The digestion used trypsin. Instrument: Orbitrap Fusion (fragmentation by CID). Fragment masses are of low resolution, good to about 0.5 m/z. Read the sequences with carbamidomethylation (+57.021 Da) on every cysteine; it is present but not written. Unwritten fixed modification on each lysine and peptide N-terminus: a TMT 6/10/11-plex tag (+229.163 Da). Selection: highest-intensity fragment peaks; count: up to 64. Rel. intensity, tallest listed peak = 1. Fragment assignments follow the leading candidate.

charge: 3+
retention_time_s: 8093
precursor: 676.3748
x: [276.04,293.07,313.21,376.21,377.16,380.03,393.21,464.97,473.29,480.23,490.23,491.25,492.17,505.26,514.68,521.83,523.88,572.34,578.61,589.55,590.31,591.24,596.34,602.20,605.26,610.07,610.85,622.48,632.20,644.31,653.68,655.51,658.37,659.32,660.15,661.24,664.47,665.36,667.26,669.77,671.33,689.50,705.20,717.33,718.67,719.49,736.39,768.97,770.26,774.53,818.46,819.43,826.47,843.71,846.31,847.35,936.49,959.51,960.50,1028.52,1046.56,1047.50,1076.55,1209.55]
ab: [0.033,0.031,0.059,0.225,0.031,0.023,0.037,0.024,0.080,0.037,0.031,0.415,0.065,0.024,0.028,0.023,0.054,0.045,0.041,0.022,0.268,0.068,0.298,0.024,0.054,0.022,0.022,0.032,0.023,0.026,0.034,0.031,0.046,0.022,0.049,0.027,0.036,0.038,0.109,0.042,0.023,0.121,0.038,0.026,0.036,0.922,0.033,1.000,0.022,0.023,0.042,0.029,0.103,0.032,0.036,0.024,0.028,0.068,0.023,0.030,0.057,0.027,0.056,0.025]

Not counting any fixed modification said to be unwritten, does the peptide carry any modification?
No, nothing to report.

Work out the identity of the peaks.
376.21: y_1
377.16: y_1 isotope
393.21: b_1
473.29: y_2-H2O
480.23: b_6 2+
490.23: b_2
491.25: y_2
492.17: y_2 isotope
572.34: y_3-H2O
590.31: y_3
596.34: b_8-H2O 2+
605.26: b_8 2+
669.77: b_9 2+
689.50: y_4
717.33: b_4
719.49: b_10 2+
768.97: b_11 2+
826.47: b_12 2+
959.51: b_6
960.50: b_6 isotope
1028.52: b_7-H2O
1046.56: b_7
1047.50: b_7 isotope
1209.55: b_8

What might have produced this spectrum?
1) YPNIELSYEVVDK, confident

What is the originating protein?
U5 small nuclear ribonucleoprotein 200 kDa helicase (SNRNP200, O75643), residues 2014 to 2026.